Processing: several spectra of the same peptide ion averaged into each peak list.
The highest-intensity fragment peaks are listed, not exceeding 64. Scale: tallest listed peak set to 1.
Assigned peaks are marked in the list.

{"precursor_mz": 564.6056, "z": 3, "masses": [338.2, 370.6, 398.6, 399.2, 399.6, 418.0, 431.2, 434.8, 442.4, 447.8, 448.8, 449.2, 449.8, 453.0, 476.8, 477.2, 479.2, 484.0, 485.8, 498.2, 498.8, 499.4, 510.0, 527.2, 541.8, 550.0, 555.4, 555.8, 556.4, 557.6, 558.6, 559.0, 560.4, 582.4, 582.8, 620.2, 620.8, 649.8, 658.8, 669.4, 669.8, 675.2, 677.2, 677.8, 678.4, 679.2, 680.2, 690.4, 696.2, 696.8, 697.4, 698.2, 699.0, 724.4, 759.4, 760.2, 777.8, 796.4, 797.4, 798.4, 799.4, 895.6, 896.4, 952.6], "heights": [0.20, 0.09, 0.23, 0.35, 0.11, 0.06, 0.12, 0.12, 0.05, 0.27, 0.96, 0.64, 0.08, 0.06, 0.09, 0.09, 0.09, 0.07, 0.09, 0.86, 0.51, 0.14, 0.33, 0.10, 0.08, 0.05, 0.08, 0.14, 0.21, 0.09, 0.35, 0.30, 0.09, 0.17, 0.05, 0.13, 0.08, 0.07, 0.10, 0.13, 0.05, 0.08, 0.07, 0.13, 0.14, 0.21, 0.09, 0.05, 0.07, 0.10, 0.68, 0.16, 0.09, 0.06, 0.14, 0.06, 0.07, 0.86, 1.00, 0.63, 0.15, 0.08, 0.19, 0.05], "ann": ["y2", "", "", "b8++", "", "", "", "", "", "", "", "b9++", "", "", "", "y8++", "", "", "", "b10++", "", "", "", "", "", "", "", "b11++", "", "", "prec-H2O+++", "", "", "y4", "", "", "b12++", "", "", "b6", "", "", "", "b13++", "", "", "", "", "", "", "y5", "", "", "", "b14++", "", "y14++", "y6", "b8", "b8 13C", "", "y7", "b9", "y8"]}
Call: HFIDVGAGVVDEDYR (confidence 0.99)
Modifications: none
Chemical formula: C75H110N20O25
Theoretical neutral mass: 1690.7951 Da
Backbone bonds with an ion: 10 of 14

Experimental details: Origin (species): Danio rerio. Peptide fragmentation: CID. Fragments were measured at unit resolution, so match them within 0.5 m/z.